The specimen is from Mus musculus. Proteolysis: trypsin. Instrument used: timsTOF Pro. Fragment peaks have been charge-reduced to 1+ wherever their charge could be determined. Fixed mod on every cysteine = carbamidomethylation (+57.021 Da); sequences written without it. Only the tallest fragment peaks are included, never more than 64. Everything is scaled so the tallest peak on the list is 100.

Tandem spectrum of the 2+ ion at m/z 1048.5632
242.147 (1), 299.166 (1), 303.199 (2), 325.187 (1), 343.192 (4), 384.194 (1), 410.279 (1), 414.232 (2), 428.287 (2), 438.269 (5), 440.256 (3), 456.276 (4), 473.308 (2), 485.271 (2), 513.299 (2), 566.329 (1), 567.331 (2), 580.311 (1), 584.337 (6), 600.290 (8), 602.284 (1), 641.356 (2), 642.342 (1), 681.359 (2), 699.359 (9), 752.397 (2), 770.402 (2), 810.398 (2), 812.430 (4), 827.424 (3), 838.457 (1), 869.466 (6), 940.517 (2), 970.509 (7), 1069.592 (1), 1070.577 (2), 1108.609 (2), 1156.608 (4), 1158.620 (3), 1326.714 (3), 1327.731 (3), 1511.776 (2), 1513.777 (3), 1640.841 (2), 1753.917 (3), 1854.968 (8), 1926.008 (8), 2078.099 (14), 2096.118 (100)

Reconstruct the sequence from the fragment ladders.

The precursor appears at m/z 1048.5632 with charge 2+; its neutral mass is 2095.112 Da.

y series, C-terminal end first, starting from the mass of water plus a proton (19.018):
y? 303.199: +284.181 = a gap that fits K + R (order open)
y? 440.256: +137.057 = H
y? 600.290: +160.034 = C(+57.02)
y? 699.359: +99.069 = V
y? 812.430: +113.071 = L/I
y? 869.466: +57.036 = G
y? 970.509: +101.043 = T
y? 1069.592: +99.083 = V
y? 1156.608: +87.016 = S
y? 1326.714: +170.106 = a gap that fits A + V, or G + L/I (order open)
y? 1640.841: +314.127 = a gap that fits Q + W (order open)
y? 1753.917: +113.076 = L/I
y? 1854.968: +101.051 = T
y? 1926.008: +71.040 = A
What is left from the last y ion to MH+: 170.11 = a gap that fits A + V, or G + L/I (order open)

b series, N-terminal residue first, counted from a proton (1.007):
b? 242.147: +241.140 = a gap that fits L/I + Q (order open)
b? 343.192: +101.045 = T
b? 456.276: +113.084 = L/I
b? 584.337: +128.061 = Q
b? 641.356: +57.019 = G
b? 770.402: +129.046 = E
b? 827.424: +57.022 = G
b? 940.517: +113.093 = L/I

So far the sequence reads [gap 170.11]ATLQGEGLSVTGLVCH[gap 284.181], with masses in place of the unread parts. L is written for L/I.

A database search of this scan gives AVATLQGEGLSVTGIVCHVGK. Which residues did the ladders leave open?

AV accounts for the 170.11 gap (calc. 170.106).
VGK accounts for the 284.181 gap (calc. 284.185).
Calculated mass 2095.110 Da; observed 2095.112 Da.

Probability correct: 99%
Marked peaks: 242.147 (b3), 303.199 (y3), 325.187 (b4-H2O), 343.192 (b4), 414.232 (ATLQ internal), 428.287 (a5), 438.269 (b5-H2O), 440.256 (y4), 456.276 (b5), 566.329 (b6-H2O), 584.337 (b6), 600.290 (y5), 641.356 (b7), 699.359 (y6), 752.397 (b8-H2O), 770.402 (b8), 810.398 (b9-NH3), 812.430 (y7), 827.424 (b9), 869.466 (y8), 940.517 (b10), 970.509 (y9), 1069.592 (y10), 1108.609 (b12-H2O), 1156.608 (y11), 1326.714 (y13), 1640.841 (y16), 1753.917 (y17), 1854.968 (y18), 1926.008 (y19), 2096.118 (precursor)